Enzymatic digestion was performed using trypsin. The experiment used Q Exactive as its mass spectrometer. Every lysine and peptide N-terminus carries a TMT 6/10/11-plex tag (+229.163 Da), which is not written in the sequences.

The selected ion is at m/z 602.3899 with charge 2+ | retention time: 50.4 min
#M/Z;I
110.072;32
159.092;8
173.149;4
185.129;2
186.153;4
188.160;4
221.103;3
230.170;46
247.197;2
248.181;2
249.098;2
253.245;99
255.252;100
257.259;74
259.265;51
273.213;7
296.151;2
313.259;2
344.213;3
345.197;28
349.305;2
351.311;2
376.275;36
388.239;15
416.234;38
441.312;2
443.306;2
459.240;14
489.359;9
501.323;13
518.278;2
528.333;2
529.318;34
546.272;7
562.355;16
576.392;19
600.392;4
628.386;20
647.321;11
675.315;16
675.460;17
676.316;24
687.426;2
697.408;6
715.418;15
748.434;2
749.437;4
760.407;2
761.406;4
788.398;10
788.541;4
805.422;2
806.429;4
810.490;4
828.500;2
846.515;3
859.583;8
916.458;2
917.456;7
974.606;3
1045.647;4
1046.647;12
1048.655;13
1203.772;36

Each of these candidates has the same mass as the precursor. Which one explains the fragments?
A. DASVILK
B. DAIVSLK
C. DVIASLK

Which one? B, DAIVSLK. Ion types: b and y; matched: 8 for A, 12 for B and 8 for C.

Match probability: 99%
Identified fragments: 230.170 tag ion, 416.234 b2+, 1203.772 precursor+, 376.275 y1+, 529.318 b3+, 345.197 b1+, 628.386 b4+, 576.392 y3+, 675.460 y4+, 715.418 b5+, 388.239 a2+, 501.323 a3+, 489.359 y2+, 859.583 y6+, 697.408 b5-H2O+, 788.541 y5+, 810.490 b6-H2O+, 600.392 a4+, 828.500 b6+, 687.426 a5+
Likely also present: NDSELQHWWK, charge 3, m/z 600.99; its peaks: 459.240 b2+, 546.272 b3+, 562.355 y2+, 675.315 b4+, 748.434 y3+, 788.398 b5+, 916.458 b6+